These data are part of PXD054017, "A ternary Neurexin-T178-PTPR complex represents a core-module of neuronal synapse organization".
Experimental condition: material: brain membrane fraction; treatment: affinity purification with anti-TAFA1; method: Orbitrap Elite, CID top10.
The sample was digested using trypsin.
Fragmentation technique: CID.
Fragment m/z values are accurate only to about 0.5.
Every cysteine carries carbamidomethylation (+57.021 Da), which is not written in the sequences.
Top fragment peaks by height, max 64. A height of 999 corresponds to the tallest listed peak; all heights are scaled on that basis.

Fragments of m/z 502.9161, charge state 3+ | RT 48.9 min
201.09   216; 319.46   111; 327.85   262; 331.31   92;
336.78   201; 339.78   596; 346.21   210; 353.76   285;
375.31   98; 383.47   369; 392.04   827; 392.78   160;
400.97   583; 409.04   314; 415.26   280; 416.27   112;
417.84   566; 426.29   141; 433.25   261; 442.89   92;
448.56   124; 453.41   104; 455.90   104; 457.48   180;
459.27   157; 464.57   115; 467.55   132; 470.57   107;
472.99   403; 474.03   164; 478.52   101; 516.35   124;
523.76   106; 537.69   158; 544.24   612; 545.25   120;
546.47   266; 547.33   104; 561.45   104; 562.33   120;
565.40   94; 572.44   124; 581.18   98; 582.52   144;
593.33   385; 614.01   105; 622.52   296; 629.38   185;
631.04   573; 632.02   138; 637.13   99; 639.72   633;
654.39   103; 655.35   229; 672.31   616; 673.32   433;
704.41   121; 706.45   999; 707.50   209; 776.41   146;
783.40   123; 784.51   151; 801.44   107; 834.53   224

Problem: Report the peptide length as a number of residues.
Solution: A total of 13 residues.

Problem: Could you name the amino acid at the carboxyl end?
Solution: Arginine, i.e. R.

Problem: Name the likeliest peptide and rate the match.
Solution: DLNHLLQQ(-nh3)ESGNR
Match probability: 90%

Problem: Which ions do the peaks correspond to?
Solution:
b6: 706.45
y11++: 639.72
y7++: 400.97
b7++: 417.84
b5: 593.33
b6++: 353.76
y4-H2O: 415.26
y4: 433.25
b7: 834.53
y3: 346.21
b6 isotope: 707.50
y5: 562.33
y7: 801.44